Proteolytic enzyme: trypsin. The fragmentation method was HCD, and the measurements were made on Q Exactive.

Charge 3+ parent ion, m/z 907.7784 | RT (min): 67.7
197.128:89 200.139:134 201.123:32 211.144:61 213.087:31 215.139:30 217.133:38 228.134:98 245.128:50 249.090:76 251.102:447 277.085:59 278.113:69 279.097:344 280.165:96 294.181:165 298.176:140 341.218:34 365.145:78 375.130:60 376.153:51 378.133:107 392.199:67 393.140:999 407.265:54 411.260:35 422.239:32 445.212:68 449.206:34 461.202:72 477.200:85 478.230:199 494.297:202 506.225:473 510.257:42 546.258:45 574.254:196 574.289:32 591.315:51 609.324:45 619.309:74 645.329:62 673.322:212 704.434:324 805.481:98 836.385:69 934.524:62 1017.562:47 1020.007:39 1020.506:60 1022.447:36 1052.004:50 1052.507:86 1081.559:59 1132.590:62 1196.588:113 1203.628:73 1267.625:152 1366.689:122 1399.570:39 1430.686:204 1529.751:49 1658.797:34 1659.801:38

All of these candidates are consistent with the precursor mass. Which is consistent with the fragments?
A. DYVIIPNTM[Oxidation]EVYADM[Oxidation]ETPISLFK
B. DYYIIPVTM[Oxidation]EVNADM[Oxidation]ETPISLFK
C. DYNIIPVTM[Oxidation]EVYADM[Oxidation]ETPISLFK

C = DYNIIPVTM[Oxidation]EVYADM[Oxidation]ETPISLFK.

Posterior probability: 0.99
Fragment matches: int PV at 197.128, int NI-CO at 200.139, int VT at 201.123, int IP at 211.144, int NI at 228.134, int TM[Oxidation] at 249.090, a2 at 251.102, int M[Oxidation]E at 277.085, int YN at 278.113, b2 at 279.097, int PVT-H2O at 280.165, y2 at 294.181, int PVT at 298.176, int NII at 341.218, a3 at 365.145, b3-H2O at 375.130, int M[Oxidation]EV at 376.153, int TM[Oxidation]E at 378.133, b3 at 393.140, y3 at 407.265, int IPVT at 411.260, int PVTM[Oxidation] at 445.212, int VYAD at 449.206, int VTM[Oxidation]E at 477.200, a4 at 478.230, y4 at 494.297, b4 at 506.225, int PVTM[Oxidation]E at 574.254, a5 at 591.315, b5 at 619.309, int PVTM[Oxidation]EV at 673.322, y6 at 704.434, y7 at 805.481, y8 at 934.524, y9-CH4SO at 1017.562, y18-CH4SO++ at 1020.007, y18-CH4SO++ isotope at 1020.506, y18++ at 1052.004, y18++ isotope at 1052.507, y9 at 1081.559, y10-CH4SO at 1132.590, y10 at 1196.588, y11-CH4SO at 1203.628, y11 at 1267.625, y12-CH4SO at 1366.689, y12 at 1430.686, y13 at 1529.751, y14 at 1658.797, y14 isotope at 1659.801